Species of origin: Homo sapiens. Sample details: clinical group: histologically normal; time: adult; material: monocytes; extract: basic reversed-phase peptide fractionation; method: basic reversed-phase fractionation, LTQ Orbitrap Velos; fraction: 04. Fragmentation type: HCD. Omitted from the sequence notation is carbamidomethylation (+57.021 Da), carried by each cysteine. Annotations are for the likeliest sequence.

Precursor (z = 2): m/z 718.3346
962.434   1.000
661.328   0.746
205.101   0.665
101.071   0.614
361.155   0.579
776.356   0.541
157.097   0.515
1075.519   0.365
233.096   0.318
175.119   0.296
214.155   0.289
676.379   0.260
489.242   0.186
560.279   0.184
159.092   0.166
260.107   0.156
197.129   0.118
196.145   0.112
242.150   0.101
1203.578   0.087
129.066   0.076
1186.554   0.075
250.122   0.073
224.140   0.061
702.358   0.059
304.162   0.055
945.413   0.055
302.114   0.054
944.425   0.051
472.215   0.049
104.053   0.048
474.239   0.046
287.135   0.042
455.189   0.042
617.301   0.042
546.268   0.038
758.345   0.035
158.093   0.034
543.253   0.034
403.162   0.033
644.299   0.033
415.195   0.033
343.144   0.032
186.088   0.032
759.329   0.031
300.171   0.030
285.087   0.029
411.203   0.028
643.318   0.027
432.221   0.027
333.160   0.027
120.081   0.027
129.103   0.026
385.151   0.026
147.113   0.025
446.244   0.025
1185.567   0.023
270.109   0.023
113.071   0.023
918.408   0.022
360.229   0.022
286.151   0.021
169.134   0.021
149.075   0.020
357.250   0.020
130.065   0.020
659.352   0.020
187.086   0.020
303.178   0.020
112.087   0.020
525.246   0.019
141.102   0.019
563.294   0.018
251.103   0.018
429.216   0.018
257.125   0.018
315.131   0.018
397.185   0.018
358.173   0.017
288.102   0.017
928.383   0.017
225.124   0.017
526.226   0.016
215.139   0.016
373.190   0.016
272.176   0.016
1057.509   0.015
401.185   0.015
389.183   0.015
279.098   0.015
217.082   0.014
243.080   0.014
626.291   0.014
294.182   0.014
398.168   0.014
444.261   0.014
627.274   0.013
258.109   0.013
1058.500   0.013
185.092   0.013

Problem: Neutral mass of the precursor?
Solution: 1434.655 Da [(m/z − 1.00728) × 2].

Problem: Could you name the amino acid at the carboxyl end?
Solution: Arginine, R.

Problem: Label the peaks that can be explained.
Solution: 175.119 y1 +R, 304.162 y2 +E, 432.221 y3 +Q, 489.242 y4 +G, 560.279 y5 +A, 661.328 y6 +T, 776.356 y7 +D, 962.434 y8 +W, 1075.519 y9 +I, 1203.578 y10 +Q, 233.096 b2 +TM, 361.155 b3 +Q, 474.239 b4 +I, 158.093 y1-NH3, 286.151 y2-H2O, 287.135 y2-NH3, 415.195 y3-NH3, 472.215 y4-NH3, 543.253 y5-NH3, 643.318 y6-H2O, 644.299 y6-NH3, 758.345 y7-H2O, 759.329 y7-NH3, 944.425 y8-H2O, 945.413 y8-NH3, 1057.509 y9-H2O, 1058.500 y9-NH3, 1185.567 y10-H2O, 1186.554 y10-NH3, 343.144 b3-H2O, 205.101 a2, 333.160 a3, 446.244 a4, 129.066 int AG, 186.088 int GQ, 214.155 int QI-CO, 217.082 int DT, 242.150 int QI, 257.125 int AGQ, 258.109 int QE, 260.107 int MQ, 272.176 int IW-CO, 300.171 int IW, 302.114 int WD, 315.131 int GQE, 358.173 int TAGQ, 373.190 int MQI, 385.151 int WDT-H2O, 403.162 int WDT, 101.071 Imm-Q, 104.053 Imm-M, 112.087 Imm-R-NH3, 159.092 Imm-W

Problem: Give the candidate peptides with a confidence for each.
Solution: TMQIWDTAGQER
ID confidence: near certain

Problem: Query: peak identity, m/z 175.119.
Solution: The peak at m/z 175.119 comes from y1, that is, the last residue (R), charge 1+.

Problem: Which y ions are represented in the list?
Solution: y1, y2, y3, y4, y5, y6, y7, y8, y9 and y10.

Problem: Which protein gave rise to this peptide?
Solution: Ras-related protein Rab-9A (RAB9A, P51151), residues 57 to 68 (other genes whose proteins hold it: 1).